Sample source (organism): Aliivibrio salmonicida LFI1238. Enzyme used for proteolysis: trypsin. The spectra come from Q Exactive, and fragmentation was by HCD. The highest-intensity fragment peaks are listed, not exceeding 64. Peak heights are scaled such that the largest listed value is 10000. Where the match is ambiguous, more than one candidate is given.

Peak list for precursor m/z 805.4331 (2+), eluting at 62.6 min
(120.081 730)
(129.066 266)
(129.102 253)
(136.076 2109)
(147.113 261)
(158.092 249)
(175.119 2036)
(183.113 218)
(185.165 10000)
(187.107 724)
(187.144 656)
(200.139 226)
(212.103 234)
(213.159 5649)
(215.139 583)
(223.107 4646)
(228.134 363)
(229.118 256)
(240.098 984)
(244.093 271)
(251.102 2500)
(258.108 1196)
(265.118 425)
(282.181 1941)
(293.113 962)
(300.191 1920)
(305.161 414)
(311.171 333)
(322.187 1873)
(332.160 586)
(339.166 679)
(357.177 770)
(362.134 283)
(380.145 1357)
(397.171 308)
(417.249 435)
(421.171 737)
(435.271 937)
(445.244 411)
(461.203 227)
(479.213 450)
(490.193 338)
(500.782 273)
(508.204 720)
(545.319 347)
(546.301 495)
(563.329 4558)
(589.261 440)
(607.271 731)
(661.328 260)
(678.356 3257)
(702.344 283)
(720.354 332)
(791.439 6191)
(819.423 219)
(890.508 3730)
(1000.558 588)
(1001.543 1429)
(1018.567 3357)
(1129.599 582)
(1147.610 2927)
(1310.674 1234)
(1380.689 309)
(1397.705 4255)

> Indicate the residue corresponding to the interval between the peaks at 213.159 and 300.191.
The separation is 87.032, consistent with serine (S) at residue mass 87.032.

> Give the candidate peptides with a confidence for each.
IVSYEQVLDQLFR - 99%

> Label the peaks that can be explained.
imm(F) 120.081
imm(Y) 136.076
y1-NH3+ 158.092
y1+ 175.119
a2+ 185.165
VS internal 187.107
QV-CO internal 200.139
b2+ 213.159
SY-CO internal 223.107
QV internal 228.134
LD internal 229.118
EQ-H2O internal 240.098
DQ internal 244.093
SY internal 251.102
EQ internal 258.108
YE-CO internal 265.118
b3-H2O+ 282.181
YE internal 293.113
b3+ 300.191
y2-NH3+ 305.161
y2+ 322.187
EQV-H2O internal 339.166
EQV internal 357.177
SYE-H2O internal 362.134
SYE internal 380.145
YEQ internal 421.171
y3+ 435.271
b4-H2O+ 445.244
VSYE internal 479.213
y8-H2O++ 500.782
SYEQ internal 508.204
y4-H2O+ 545.319
y4-NH3+ 546.301
y4+ 563.329
y5-NH3+ 661.328
y5+ 678.356
b6-H2O+ 702.344
b6+ 720.354
y6+ 791.439
b7+ 819.423
y7+ 890.508
y8-H2O+ 1000.558
y8-NH3+ 1001.543
y8+ 1018.567
y9-H2O+ 1129.599
y9+ 1147.610
y10+ 1310.674
y11-NH3+ 1380.689
y11+ 1397.705

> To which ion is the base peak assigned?
The peak at m/z 185.165 is assigned to a2+, which represents the first 2 residues (IV), charge 1+, minus CO.

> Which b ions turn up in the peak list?
b2, b3, b6 and b7.